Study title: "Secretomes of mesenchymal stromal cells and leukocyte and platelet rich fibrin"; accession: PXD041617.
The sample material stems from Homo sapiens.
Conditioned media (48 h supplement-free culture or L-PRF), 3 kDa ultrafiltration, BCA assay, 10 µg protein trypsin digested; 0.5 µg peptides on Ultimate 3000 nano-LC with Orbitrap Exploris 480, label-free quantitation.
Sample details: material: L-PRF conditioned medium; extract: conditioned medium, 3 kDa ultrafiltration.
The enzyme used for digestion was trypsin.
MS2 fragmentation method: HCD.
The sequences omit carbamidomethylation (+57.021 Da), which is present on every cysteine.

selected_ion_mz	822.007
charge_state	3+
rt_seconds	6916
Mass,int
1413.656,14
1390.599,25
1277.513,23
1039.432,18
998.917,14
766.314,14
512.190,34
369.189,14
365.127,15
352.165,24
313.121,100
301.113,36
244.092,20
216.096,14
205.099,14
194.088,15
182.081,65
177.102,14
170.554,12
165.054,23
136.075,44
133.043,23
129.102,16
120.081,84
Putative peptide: FGFCPMAAHEEICTTNEGVMY (90%)
Molecular formula: C106H154N26O34S4; Theoretical neutral mass: 2463.0004 Da; Explained intensity: 79%; Source protein: Fibronectin (FN1, P02751); Location: 458-478; Species: Homo sapiens
Peak labels: 313.121 = y2+, 120.081 = immonium F, 182.081 = y1+, 136.075 = immonium Y, 301.113 = int NEG, 512.190 = b4+, 1390.599 = b12+, 352.165 = b3+, 1277.513 = b11+, 133.043 = immonium C(cam), 244.092 = int NE, 365.127 = int GFC, 216.096 = int TN, 205.099 = b2+, 177.102 = a2+